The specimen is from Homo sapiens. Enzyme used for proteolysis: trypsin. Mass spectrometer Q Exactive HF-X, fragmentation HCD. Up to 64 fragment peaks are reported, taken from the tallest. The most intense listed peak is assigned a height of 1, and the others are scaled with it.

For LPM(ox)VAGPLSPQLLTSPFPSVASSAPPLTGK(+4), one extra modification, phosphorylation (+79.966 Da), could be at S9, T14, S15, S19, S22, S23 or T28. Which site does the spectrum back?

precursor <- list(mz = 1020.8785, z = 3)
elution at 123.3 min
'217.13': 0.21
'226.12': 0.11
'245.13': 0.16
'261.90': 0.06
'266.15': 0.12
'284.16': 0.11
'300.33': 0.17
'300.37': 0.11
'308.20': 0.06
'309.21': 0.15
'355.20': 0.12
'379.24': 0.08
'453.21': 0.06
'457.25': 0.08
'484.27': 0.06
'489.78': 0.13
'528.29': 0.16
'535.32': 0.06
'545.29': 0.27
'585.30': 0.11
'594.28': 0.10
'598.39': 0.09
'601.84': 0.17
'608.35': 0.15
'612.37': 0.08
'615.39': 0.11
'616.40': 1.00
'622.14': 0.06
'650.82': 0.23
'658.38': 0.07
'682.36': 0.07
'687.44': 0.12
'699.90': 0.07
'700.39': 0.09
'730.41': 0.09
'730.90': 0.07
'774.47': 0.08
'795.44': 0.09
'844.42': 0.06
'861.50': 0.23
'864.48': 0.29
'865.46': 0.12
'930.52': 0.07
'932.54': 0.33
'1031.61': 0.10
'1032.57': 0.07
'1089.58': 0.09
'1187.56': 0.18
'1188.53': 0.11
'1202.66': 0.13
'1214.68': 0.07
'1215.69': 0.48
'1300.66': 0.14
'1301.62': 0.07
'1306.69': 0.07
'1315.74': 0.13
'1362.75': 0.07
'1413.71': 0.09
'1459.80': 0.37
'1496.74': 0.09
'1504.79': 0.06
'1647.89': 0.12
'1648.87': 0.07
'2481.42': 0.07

Judged by b11 at 1187.56, b12 at 1300.66 and y17 at 1647.89, the fit is to S9 and not to T14. With the modification on S9 there is a fit to b11 at 1187.56, b12 at 1300.66 and y17 at 1647.89; with it on S15 there is not. S9 fits b11 at 1187.56, y13 at 1215.69 and y15 at 1459.80; the alternative, S19, fails to. The modification is on S9: LPM(ox)VAGPLS(ph)PQLLTSPFPSVASSAPPLTGK(+4).

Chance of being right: 98%
Ions assigned: 217.13 internal PF-CO, 226.12 internal PQ, 245.13 internal PF, 266.15 internal APP, 284.16 internal PSV, 308.20 internal PPL, 309.21 y3, 355.20 internal PSVA, 379.24 internal APPL, 457.25 b4, 528.29 b5, 585.30 b6, 598.39 y6-H2O, 608.35 y13 2+, 616.40 y6, 682.36 b7, 687.44 y7, 730.41 y15 2+, 774.47 y8, 795.44 b8, 861.50 y9, 864.48 b9-H3PO4, 932.54 y10, 1031.61 y11, 1089.58 b11-H3PO4, 1187.56 b11, 1202.66 b12-H3PO4, 1215.69 y13, 1300.66 b12, 1315.74 b13-H3PO4, 1362.75 y14, 1413.71 b13, 1459.80 y15, 1496.74 b14-H2O, 1647.89 y17